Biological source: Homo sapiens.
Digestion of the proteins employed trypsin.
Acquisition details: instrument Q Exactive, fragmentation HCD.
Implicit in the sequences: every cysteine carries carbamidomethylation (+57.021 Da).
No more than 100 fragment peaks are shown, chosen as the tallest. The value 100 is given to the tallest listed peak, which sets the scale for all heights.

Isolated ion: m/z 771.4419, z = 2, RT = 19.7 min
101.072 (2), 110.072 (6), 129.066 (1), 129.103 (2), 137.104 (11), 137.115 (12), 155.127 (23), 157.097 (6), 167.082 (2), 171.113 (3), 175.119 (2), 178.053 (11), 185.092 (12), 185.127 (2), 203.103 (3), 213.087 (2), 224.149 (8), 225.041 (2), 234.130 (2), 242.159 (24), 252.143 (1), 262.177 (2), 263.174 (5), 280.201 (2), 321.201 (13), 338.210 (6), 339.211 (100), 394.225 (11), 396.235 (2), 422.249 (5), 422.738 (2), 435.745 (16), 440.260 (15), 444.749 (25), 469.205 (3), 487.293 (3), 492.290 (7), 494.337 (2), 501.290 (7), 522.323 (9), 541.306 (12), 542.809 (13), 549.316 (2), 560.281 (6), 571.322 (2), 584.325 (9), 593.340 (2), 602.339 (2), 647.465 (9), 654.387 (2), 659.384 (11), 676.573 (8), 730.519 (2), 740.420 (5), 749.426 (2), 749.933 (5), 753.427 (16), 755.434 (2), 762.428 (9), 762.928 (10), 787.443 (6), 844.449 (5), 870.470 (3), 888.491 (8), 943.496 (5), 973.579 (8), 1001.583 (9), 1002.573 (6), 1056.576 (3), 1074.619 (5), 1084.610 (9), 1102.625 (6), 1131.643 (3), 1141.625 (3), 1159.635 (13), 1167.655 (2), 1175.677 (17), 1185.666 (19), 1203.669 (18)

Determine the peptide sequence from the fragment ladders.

A precursor at m/z 771.4419 with charge 2+ means a neutral mass of 1540.869 Da.

y series, read from the C-terminus, starting from water plus a proton (19.018):
y1 155.127: +136.109 = K(+8.01)
y2 242.159: +87.032 = S
y3 339.211: +97.052 = P
y4 440.260: +101.049 = T
y5 541.306: +101.046 = T
y6 654.387: +113.081 = L/I
y7 755.434: +101.047 = T
The last y ion falls 786.44 short of MH+, which corresponds to a stretch that the mass alone does not identify

Series: b; read from: N-terminus; start: a proton (1.007):
b? 280.201: +279.194 = a stretch that the mass alone does not identify
b? 522.323: +242.122 = a mass that would fit E + L/I, or K + N
b? 659.384: +137.061 = H
b? 787.443: +128.059 = Q
b? 888.491: +101.048 = T
b? 1001.583: +113.092 = L/I
b? 1102.625: +101.042 = T
b? 1203.669: +101.044 = T
MH+ - H2O - last b ion: 320.20 = a stretch that the mass alone does not identify

The steps fix [gap 279.194][gap 242.122]HQTLTTPSK[+8.0142], where a mass stands for residues that they leave open. Read L as L or I.

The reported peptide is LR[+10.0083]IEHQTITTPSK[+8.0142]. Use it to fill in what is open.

279.194 = LR[+10.0083] (calculated 279.193)
242.122 = IE (calculated 242.127)
Whole peptide: calculated 1540.869 Da, measured 1540.869.

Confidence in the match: 99%
Explained peaks:
ion	m/z
y(3)	339.211
b(7) 2+	444.749
y(2)	242.159
y(1)	155.127
b(10)-H2O	1185.666
b(10)	1203.669
a(10)	1175.677
b(7)-H2O 2+	435.745
y(4)	440.260
b(9)-H2O 2+	542.809
y(3)-H2O	321.201
internal PS	185.092
y(5)	541.306
y(1)-H2O	137.115
b(5)	659.384
b(6) 2+	394.225
parent-NH3 2+	762.928
b(8)	1001.583
b(9)-H2O	1084.610
parent-H2O 2+	762.428
b(4)	522.323
a(8)	973.579
y(2)-H2O	224.149
b(7)	888.491
b(8) 2+	501.290
b(8)-H2O 2+	492.290
imm. H	110.072
b(9)	1102.625
internal PS-CO	157.097
b(6)	787.443
b(2)-NH3	263.174
y(4)-H2O	422.249
internal TT	203.103
b(10) 2+	602.339
b(10)-H2O 2+	593.340
y(7)	755.434
b(2)	280.201
y(6)	654.387
imm. Q	101.072
internal PS-H2O	167.082